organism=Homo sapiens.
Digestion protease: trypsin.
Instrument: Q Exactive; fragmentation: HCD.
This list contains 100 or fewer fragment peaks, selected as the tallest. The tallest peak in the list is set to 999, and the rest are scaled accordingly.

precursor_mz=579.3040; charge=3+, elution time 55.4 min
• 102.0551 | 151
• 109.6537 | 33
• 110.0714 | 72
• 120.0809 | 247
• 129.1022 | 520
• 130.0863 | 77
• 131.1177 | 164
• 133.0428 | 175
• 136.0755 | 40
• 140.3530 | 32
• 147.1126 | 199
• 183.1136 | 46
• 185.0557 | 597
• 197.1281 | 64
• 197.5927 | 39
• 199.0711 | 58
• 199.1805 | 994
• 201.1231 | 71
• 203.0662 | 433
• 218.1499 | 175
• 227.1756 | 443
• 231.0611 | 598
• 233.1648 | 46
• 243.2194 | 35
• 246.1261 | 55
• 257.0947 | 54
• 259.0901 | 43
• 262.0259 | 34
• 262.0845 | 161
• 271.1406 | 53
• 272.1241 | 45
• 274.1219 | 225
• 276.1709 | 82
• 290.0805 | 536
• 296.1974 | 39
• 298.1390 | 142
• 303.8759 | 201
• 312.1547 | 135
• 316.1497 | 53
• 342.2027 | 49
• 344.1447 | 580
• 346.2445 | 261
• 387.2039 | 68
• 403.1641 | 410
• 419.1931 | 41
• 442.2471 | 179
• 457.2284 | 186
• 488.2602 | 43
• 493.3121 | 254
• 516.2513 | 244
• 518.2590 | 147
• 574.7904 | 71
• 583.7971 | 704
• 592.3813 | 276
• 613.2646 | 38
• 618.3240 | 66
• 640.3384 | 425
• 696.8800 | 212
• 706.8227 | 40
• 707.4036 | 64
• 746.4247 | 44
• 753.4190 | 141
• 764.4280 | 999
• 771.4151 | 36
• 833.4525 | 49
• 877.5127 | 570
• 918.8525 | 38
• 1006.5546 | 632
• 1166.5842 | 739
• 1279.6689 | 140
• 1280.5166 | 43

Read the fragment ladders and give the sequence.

Precursor m/z = 579.3040, charge = 3+, neutral mass = 1734.890 Da.

y series, C-terminal residue first, counted from water plus a proton (19.018):
y1 147.1126: +128.0948 = K
y2 218.1499: +71.0373 = A
y3 346.2445: +128.0946 = K
y4 493.3121: +147.0676 = F
y5 592.3813: +99.0692 = V
y6 707.4036: +115.0223 = D
y7 764.4280: +57.0244 = G
y8 877.5127: +113.0847 = L/I
y9 1006.5546: +129.0419 = E
y10 1166.5842: +160.0296 = C(+57.02)
y11 1279.6689: +113.0847 = L/I
MH+ exceeds the last y ion by 456.23, corresponding to a gap, left open

We read the b series from the N-terminus, starting from a proton (1.007):
b2 231.0611: +230.0538 = possibly D + D
b3 344.1447: +113.0836 = L/I
b4 457.2284: +113.0837 = L/I

What the steps support is (230.0538 Da)LLLC[+57.0215]ELGDVFKAK; they leave the rest open. Each L may be isoleucine.

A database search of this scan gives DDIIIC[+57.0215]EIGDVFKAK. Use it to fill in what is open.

230.0538 Da is DD, whose residues add up to 230.054.
Total: 1734.886 Da calculated, 1734.890 Da from the precursor.

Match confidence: 99%
Matched peaks: immonium E (102.06), immonium F (120.08), y1-H2O (129.10), y1-NH3 (130.09), immonium C(cam) (133.04), y1 (147.11), int. II-CO (199.18), y2-NH3 (201.12), a2 (203.07), y2 (218.15), int. II (227.18), b2 (231.06), int. IC[+57.0215]-CO (246.13), int. C[+57.0215]E-CO (262.08), int. GDV (272.12), int. IC[+57.0215] (274.12), int. FK (276.17), int. C[+57.0215]E (290.08), a3 (316.15), int. DII (342.20), b3 (344.14), y3 (346.24), int. IIC[+57.0215] (387.20), int. IC[+57.0215]E (403.16), int. GDVF (419.19), b4 (457.23), y4 (493.31), int. IIC[+57.0215]E (516.25), y10-H2O++ (574.79), y10++ (583.80), y5 (592.38), y11++ (640.34), y12++ (696.88), y6 (707.40), y7-H2O (746.42), y13++ (753.42), y7 (764.43), y8 (877.51), y9 (1006.55), y10 (1166.58), y11 (1279.67)